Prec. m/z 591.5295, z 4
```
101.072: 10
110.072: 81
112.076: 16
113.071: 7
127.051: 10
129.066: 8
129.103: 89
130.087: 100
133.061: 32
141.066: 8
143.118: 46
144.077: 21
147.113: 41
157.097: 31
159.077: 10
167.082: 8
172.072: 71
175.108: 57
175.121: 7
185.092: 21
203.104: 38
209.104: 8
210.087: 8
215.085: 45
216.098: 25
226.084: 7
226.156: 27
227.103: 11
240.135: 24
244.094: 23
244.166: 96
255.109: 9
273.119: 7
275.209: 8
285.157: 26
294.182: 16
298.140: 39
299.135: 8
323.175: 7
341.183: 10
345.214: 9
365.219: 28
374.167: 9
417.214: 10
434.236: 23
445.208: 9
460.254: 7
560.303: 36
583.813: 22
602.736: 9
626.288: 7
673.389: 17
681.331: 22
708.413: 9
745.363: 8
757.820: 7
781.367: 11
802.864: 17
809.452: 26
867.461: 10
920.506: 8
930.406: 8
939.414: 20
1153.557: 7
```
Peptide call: TTNGINGTN[+0.9840]GAHANGDGHINTTPK - medium, 80% / TTNGIN[+0.9840]GTNGAHANGDGHINTTPK - very low, 15%
The doubt is over which residue is modified.
Taxon: Neurospora crassa | Observed mass: 2362.089 Da
Fragment annotation under the best match:
- y1-NH3, 130.087
- y2, 244.166
- y1-H2O, 129.103
- H immonium, 110.072
- internal NG, 172.072
- a2, 175.108
- y1, 147.113
- b2, 203.104
- y5, 560.303
- y2-H2O, 226.156
- internal NGI, 285.157
- internal TN, 216.098
- internal N[+0.9840]GA, 244.094
- y8++, 434.236
- y13++, 681.331
- b2-H2O, 185.092
- internal NG-CO, 144.077
- y6, 673.389
- y16++, 802.864
- internal GA-CO, 101.072
- y8, 867.461
- internal GT, 159.077
- b4, 374.167
- internal TNG-H2O, 255.109
- y3, 345.214
- internal AH, 209.104
- y19-NH3++, 930.406
- internal GT-H2O, 141.066
- b3-H2O, 299.135
- internal GA, 129.066
- y15++, 745.363
- internal TNG, 273.119
- y11, 1153.557
- y19+++, 626.288

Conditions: Sample from Neurospora crassa. Sample conditions: strain: FGSC 2489; genotype: wild type; medium: Vogel's salts, pre-grown on 2% sucrose; treatment: cellobiose; dose: 0.5%; time: 2 minute. Digestion was done with trypsin. The experiment used Q Exactive as its mass spectrometer.